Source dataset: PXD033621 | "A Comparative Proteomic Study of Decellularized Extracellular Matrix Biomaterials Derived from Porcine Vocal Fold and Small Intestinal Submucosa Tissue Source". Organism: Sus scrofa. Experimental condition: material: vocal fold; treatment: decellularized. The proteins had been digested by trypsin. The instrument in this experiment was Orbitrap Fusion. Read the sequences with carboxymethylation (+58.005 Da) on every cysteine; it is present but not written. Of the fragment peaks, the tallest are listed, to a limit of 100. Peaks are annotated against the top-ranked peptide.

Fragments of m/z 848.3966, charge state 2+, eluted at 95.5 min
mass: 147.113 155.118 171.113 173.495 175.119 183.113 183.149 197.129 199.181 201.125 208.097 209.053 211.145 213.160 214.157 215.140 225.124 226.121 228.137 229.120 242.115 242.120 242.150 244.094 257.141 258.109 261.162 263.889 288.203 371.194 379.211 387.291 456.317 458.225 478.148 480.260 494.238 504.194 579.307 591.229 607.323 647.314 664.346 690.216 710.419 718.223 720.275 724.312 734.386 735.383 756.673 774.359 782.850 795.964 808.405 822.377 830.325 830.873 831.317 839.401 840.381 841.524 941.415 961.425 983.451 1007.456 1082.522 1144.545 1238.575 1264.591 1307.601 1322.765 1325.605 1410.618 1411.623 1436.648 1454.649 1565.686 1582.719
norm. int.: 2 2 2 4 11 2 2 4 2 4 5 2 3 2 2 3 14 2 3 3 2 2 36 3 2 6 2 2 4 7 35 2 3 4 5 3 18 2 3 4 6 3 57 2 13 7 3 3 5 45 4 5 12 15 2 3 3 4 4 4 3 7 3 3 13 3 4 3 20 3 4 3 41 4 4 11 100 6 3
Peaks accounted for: 1454.65 (y12), 735.38 (y6-NH3), 1325.61 (y11), 242.15 (b2), 1238.58 (y10), 225.12 (b2-NH3), 782.85 (y13-H2O²⁺), 1436.65 (y12-H2O), 175.12 (y1), 371.19 (b3), 258.11 (internal QE), 1565.69 (y13-NH3), 1307.60 (y11-H2O), 839.40 (prec-H2O²⁺), 458.23 (b4), 1582.72 (y13), 171.11 (internal LG), 214.16 (a2)
Possible sequences:
1. LQESSCTHLLGFM[+15.9949]R [0.90]
Mass error: +1.8 ppm | Explained intensity: 50% | Backbone bonds with an ion: 5 of 13 | Precursor neutral mass: 1694.779 Da | Order taken from the database: S5-M13